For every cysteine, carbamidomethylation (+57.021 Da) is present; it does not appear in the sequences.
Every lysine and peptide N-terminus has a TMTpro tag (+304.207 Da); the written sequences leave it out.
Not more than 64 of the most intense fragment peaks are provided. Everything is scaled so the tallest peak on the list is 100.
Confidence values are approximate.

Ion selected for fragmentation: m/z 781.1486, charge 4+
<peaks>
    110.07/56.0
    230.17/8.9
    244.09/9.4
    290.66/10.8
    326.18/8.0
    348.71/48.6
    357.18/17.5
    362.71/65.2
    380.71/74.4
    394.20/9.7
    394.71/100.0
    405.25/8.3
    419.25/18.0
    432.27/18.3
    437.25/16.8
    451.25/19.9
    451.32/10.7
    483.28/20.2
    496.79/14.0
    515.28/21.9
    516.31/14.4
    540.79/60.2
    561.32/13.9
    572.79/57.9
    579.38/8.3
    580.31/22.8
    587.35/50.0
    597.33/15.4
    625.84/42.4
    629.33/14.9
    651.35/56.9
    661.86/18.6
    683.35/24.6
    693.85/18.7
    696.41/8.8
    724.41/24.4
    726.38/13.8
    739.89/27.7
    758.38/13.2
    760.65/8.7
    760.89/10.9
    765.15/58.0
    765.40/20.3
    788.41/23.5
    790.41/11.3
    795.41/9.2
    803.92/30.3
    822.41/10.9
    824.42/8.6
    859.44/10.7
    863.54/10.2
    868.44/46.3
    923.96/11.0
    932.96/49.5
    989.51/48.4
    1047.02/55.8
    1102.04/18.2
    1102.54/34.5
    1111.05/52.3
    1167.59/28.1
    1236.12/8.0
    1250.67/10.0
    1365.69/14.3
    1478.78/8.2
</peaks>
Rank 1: M[+15.9949]QAHIQDLEEQLDEEEGARQK (prob. 99%)
Mods: oxidation on M1 | Monoisotopic mass: 3120.5643 Da | Precursor error: +0.3 ppm | Explained intensity: 74% | Backbone bonds with an ion: 17 of 20 | Protein match: Myosin-10 (Myh10, Q61879) | Taxon: Mus musculus | Measured neutral mass: 3120.565 Da
Ions assigned: y1 = 451.32 | y2 = 579.38 | y5 = 863.54 | y5²⁺ = 432.27 | y6²⁺ = 496.79 | y7²⁺ = 561.32 | y8 = 1250.67 | y8²⁺ = 625.84 | y9 = 1365.69 | y9²⁺ = 683.35 | y10 = 1478.78 | y10²⁺ = 739.89 | y11²⁺ = 803.92 | y12²⁺ = 868.44 | y13²⁺ = 932.96 | y14²⁺ = 989.51 | y15²⁺ = 1047.02 | y16²⁺ = 1111.05 | y17²⁺ = 1167.59 | y18²⁺ = 1236.12 | y18³⁺ = 824.42 | b2 = 580.31 | b3 = 651.35 | b4 = 788.41 | b4²⁺ = 394.71 | b5²⁺ = 451.25 | b6²⁺ = 515.28 | b7²⁺ = 572.79 | b8²⁺ = 629.33 | b9²⁺ = 693.85 | b10²⁺ = 758.38 | b11²⁺ = 822.41 | y11-NH3²⁺ = 795.41 | y12-H2O²⁺ = 859.44 | y13-H2O²⁺ = 923.96 | y16-H2O²⁺ = 1102.04 | y16-NH3²⁺ = 1102.54 | b2-CH4SO = 516.31 | b3-CH4SO = 587.35 | b4-CH4SO = 724.41 | precursor-CH4SO⁴⁺ = 765.15 | internal QD = 244.09 | internal IQD = 357.18 | imm. H = 110.07 | precursor-CH4SO⁴⁺ 13C = 765.40

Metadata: organism=Mus musculus. Conditions of this sample: material: cerebellum; tmt mix: wild type and Fmr1 knockout. The proteins had been digested by trypsin. Instrument = Orbitrap Eclipse; fragmentation = HCD.